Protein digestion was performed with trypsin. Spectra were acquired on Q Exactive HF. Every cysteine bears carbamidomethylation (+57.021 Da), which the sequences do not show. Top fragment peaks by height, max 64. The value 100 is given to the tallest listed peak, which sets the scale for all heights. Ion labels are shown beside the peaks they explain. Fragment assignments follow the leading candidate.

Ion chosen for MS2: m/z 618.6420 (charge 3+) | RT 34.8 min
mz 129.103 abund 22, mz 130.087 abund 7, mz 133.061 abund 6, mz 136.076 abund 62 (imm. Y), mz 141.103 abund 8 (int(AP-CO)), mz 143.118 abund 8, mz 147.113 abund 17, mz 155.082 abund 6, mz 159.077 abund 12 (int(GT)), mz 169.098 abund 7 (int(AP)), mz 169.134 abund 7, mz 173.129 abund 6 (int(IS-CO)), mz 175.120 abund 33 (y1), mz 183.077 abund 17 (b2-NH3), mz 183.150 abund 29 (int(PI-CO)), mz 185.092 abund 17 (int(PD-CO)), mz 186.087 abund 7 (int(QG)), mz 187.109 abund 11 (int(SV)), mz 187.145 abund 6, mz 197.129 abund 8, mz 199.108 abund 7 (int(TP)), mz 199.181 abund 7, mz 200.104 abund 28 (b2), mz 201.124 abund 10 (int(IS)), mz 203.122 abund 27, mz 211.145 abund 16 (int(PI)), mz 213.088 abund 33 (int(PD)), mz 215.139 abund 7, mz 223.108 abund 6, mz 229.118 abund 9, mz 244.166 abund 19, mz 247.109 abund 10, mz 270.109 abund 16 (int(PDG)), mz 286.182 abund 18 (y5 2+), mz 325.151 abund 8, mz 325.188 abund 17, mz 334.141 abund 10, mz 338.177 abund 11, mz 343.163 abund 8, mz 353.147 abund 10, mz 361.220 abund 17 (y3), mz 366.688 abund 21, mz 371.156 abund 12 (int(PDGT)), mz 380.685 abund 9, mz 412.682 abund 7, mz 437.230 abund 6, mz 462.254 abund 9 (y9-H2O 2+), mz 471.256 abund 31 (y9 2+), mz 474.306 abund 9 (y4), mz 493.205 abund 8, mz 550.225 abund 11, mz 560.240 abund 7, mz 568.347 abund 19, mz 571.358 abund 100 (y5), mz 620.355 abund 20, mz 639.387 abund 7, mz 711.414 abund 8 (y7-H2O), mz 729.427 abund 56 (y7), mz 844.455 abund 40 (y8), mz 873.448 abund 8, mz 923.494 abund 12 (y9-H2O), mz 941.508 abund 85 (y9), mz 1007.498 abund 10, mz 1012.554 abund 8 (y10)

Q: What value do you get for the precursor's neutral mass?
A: First m/z − 1.00728, then × 3: 1852.904 Da.

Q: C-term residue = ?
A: It is arginine (R).

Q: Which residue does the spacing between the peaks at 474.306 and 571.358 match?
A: The distance between the peaks is 97.052, which fits the residue mass of proline (P), 97.053.

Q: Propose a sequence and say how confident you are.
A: AQGSFSYTAPDGTPISVR 0.99

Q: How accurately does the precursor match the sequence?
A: The calculated value is m/z 618.6391, and the resulting error is +4.6 ppm.

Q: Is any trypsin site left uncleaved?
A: Missed sites: 0.

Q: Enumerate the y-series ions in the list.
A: y1, y3, y4, y5, y7, y8, y9 and y10.

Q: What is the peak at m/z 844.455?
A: m/z 844.455, ion y8, the last 8 residues (DGTPISVR), charge 1+.